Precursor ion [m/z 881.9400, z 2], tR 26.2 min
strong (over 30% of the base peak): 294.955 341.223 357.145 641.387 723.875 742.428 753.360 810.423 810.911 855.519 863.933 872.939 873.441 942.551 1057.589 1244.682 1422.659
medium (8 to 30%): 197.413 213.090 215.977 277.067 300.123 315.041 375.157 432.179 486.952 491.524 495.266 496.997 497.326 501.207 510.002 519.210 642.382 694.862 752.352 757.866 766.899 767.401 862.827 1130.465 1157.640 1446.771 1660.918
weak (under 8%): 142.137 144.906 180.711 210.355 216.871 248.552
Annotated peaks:
341.223 → y3+ +PPK
497.326 → y4+ +R
641.387 → y6+ +GS
742.428 → y7+ +T
855.519 → y8+ +L
942.551 → y9+ +S
1157.640 → y11+ +TN
1244.682 → y12+ +S
694.862 → y14++ +GS
766.899 → y16++ +SG
810.423 → y17++ +S
375.157 → b4+
432.179 → b5+ +G
519.210 → b6+ +S
1422.659 → b15+
213.090 → b2-H2O+
300.123 → b3-H2O+
357.145 → b4-H2O+
501.207 → b6-H2O+
872.939 → precursor-H2O++
873.441 → precursor-NH3++
767.401 → y16++ iso1
Ranked matches:
1) [Acetyl]-TSSGGSSTNSLTGSRPPK (99%)
Calculated mass: 1761.8493 Da; Precursor error: +9.1 ppm; Share of listed intensity explained: 61%; Source protein: Early estrogen-induced gene 1 protein (EEIG1, Q5T9C2); Species: Homo sapiens; Stretches of unproven order: S3-G4, T8-N9, G13-S14, P16-K18

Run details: Origin (species): Homo sapiens. These are HCD spectra.